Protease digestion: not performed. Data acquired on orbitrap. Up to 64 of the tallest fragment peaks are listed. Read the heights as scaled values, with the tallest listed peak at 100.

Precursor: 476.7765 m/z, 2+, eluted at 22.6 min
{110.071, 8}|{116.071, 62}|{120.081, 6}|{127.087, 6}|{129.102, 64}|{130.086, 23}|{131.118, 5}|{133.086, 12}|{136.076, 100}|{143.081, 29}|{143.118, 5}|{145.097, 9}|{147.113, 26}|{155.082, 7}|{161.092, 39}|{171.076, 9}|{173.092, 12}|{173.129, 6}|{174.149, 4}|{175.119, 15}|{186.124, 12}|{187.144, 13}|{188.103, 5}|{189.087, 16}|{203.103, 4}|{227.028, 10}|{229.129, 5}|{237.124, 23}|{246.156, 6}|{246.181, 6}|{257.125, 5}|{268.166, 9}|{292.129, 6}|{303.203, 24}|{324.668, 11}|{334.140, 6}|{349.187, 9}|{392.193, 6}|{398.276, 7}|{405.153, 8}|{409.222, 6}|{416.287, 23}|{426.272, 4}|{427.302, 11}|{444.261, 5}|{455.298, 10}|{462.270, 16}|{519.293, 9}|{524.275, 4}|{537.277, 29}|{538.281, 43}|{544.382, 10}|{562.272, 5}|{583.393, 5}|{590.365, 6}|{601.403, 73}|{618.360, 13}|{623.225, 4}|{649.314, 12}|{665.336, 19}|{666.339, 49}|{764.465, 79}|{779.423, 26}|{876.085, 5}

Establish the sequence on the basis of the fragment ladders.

The 2+ precursor ion, m/z 476.7765, has neutral mass 951.538 Da.

y ions, from the C-terminus, starting at water plus a proton (19.018):
y1 147.113: +128.095 = K
y2 246.181: +99.068 = V
y3 303.203: +57.022 = G
y4 416.287: +113.084 = L/I
y5 544.382: +128.095 = K
y6 601.403: +57.021 = G
y7 764.465: +163.062 = Y
Last y ion to whole peptide (MH+): 188.08 = a mass that would fit G + M, or S + T

Reading, N- to C-terminus: (188.08 Da)YGKLGVK (unresolved stretches are given as masses). Each L may be isoleucine.

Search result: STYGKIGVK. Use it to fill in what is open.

188.08 Da is ST, whose residues add up to 188.080.
The peptide's calculated mass is 951.539 Da.

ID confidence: confident, 99%
Ions assigned: 129.102 y1-H2O; 130.086 y1-NH3; 136.076 immonium Y; 147.113 y1; 161.092 a2; 171.076 b2-H2O; 186.124 int GK; 189.087 b2; 246.181 y2; 303.203 y3; 334.140 b3-H2O; 349.187 int YGK; 398.276 y4-H2O; 416.287 y4; 462.270 int YGKI; 544.382 y5; 601.403 y6; 764.465 y7